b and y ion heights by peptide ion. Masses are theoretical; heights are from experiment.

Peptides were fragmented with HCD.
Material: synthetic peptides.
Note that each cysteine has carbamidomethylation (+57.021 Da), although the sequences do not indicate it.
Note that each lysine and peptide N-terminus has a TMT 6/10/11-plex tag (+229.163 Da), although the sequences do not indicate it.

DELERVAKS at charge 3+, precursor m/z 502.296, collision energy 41
1) 106.050 , 2 "y1"
2) 345.197 , 42 "b1"
3) 395.261 , 25 "y5++"
4) 436.737 , 20 "b5++"
5) 463.308 , 38 "y2"
6) 474.240 , 100 "b2"
7) 516.324 , 25 "y7++"
8) 521.790 , 5 "b7++"
9) 534.345 , 100 "y3"
10) 580.845 , 44 "y8++"
11) 587.324 , 83 "b3"
12) 633.413 , 49 "y4"
13) 700.419 , 6 "b8++"
14) 716.366 , 58 "b4"
15) 1042.573 , 9 "b7"

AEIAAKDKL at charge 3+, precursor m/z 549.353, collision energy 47
1) 132.102 , 1 "y1"
2) 301.207 , 44 "b1"
3) 430.250 , 100 "b2"
4) 481.326 , 2 "y4++"
5) 489.360 , 58 "y2"
6) 516.845 , 4 "y5++"
7) 521.837 , 3 "b6++"
8) 543.334 , 37 "b3"
9) 552.363 , 7 "y6++"
10) 579.350 , 15 "b7++"
11) 604.387 , 15 "y3"
12) 608.905 , 4 "y7++"
13) 614.371 , 32 "b4"
14) 673.426 , 4 "y8++"
15) 685.408 , 15 "b5"
16) 961.645 , 1 "y4"
17) 1032.682 , 2 "y5"
18) 1103.719 , 3 "y6"
19) 1216.803 , 1 "y7"

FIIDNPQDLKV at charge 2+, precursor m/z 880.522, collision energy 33
1) 377.239 , 62 "b1"
2) 464.787 , 2 "y6++"
3) 475.344 , 26 "y2"
4) 490.323 , 61 "b2"
5) 588.428 , 72 "y3"
6) 603.407 , 32 "b3"
7) 703.455 , 12 "y4"
8) 718.434 , 100 "b4"
9) 821.982 , 45 "b10++"
10) 832.477 , 43 "b5"
11) 928.567 , 50 "y6"
12) 1042.609 , 48 "y7"
13) 1057.588 , 4 "b7"
14) 1157.636 , 21 "y8"
15) 1172.615 , 28 "b8"
16) 1270.720 , 17 "y9"
17) 1285.699 , 6 "b9"
18) 1383.804 , 12 "y10"

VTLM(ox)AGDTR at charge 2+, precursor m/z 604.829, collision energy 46
1) 175.119 , 19 "y1"
2) 276.167 , 100 "y2"
3) 329.239 , 17 "b1"
4) 430.286 , 21 "b2"
5) 448.215 , 1 "y4"
6) 519.252 , 5 "y5"
7) 543.370 , 17 "b3"
8) 690.406 , 2 "b4"

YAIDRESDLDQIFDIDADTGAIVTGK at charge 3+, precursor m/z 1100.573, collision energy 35
1) 376.276 , 26 "y1"
2) 393.234 , 9 "b1"
3) 424.745 , 5 "b5++"
4) 433.297 , 40 "y2"
5) 464.271 , 8 "b2"
6) 534.345 , 68 "y3"
7) 577.355 , 11 "b3"
8) 590.296 , 33 "b8++"
9) 633.413 , 51 "y4"
10) 646.838 , 3 "b9++"
11) 692.382 , 17 "b4"
12) 704.351 , 85 "b10++"
13) 746.497 , 27 "y5"
14) 768.381 , 55 "b11++"
15) 817.534 , 15 "y6"
16) 824.923 , 24 "b12++"
17) 874.556 , 29 "y7"
18) 898.457 , 12 "b13++"
19) 955.970 , 100 "b14++"
20) 975.604 , 29 "y8"
21) 1012.512 , 11 "b15++"
22) 1070.026 , 41 "b16++"
23) 1090.631 , 19 "y9"
24) 1105.544 , 5 "b17++"
25) 1161.668 , 25 "y10"
26) 1163.058 , 22 "b18++"
27) 1179.584 , 15 "b8"
28) 1276.695 , 23 "y11"
29) 1304.669 , 8 "y22++"
30) 1389.779 , 12 "y12"
31) 1407.695 , 14 "b10"
32) 1535.754 , 7 "b11"
33) 1648.838 , 4 "b12"

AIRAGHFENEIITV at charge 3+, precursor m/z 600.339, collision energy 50
1) 110.071 , 71 "immonium H"
2) 118.086 , 29 "y1"
3) 219.134 , 67 "y2"
4) 285.700 , 4 "b3++"
5) 301.207 , 24 "b1"
6) 349.729 , 10 "b5++"
7) 414.291 , 13 "b2"
8) 418.259 , 84 "b6++"
9) 491.793 , 32 "b7++"
10) 556.314 , 74 "b8++"
11) 570.393 , 5 "b3"
12) 613.336 , 100 "b9++"
13) 641.430 , 2 "b4"
14) 677.857 , 15 "b10++"
15) 698.451 , 10 "b5"
16) 835.510 , 10 "b6"
17) 1111.621 , 3 "b8"
18) 1225.664 , 3 "b9"

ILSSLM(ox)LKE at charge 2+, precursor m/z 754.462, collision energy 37
1) 148.060 , 2 "y1"
2) 343.254 , 100 "b1"
3) 456.338 , 60 "b2"
4) 505.318 , 39 "y2"
5) 543.370 , 37 "b3"
6) 618.402 , 33 "y3"
7) 630.402 , 41 "b4"
8) 680.936 , 22 "b8++"
9) 743.486 , 42 "b5"
10) 765.438 , 7 "y4"
11) 878.522 , 3 "y5"
12) 890.522 , 10 "b6"
13) 965.554 , 5 "y6"
14) 1003.606 , 5 "b7"
15) 1052.586 , 11 "y7"
16) 1165.670 , 11 "y8"

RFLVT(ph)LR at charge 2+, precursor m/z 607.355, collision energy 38
1) 175.119 , 100 "y1"
2) 288.203 , 60 "y2"
3) 373.250 , 4 "b4++"
4) 386.271 , 22 "b1"
5) 533.340 , 4 "b2"
6) 646.424 , 5 "b3"
7) 745.492 , 6 "b4"

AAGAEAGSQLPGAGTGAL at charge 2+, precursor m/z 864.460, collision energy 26
1) 132.102 , 1 "y1"
2) 203.139 , 1 "y2"
3) 260.160 , 2 "y3"
4) 361.208 , 3 "y4"
5) 372.244 , 1 "b2"
6) 418.230 , 7 "y5"
7) 489.267 , 2 "y6"
8) 500.303 , 2 "b4"
9) 546.288 , 2 "y7"
10) 629.346 , 6 "b5"
11) 643.341 , 100 "y8"
12) 700.383 , 6 "b6"
13) 756.425 , 8 "y9"
14) 757.404 , 6 "b7"
15) 844.436 , 5 "b8"
16) 971.516 , 1 "y11"
17) 972.495 , 27 "b9"
18) 1085.579 , 96 "b10"
19) 1239.653 , 2 "b12"
20) 1310.690 , 7 "b13"
21) 1367.712 , 2 "b14"

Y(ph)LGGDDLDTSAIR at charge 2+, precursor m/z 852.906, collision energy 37
1) 175.119 , 100 "y1"
2) 288.203 , 9 "y2"
3) 359.240 , 6 "y3"
4) 446.272 , 10 "y4"
5) 473.200 , 48 "b1"
6) 547.320 , 91 "y5"
7) 586.284 , 14 "b2"
8) 643.305 , 9 "b3"
9) 662.347 , 9 "y6"
10) 700.327 , 8 "b4"
11) 775.431 , 38 "y7"
12) 815.354 , 27 "b5"
13) 890.458 , 24 "y8"
14) 930.381 , 40 "b6"
15) 1043.465 , 9 "b7"
16) 1062.506 , 5 "y10"
17) 1119.528 , 18 "y11"
18) 1158.492 , 27 "b8"
19) 1232.612 , 12 "y12"
20) 1530.693 , 11 "b12"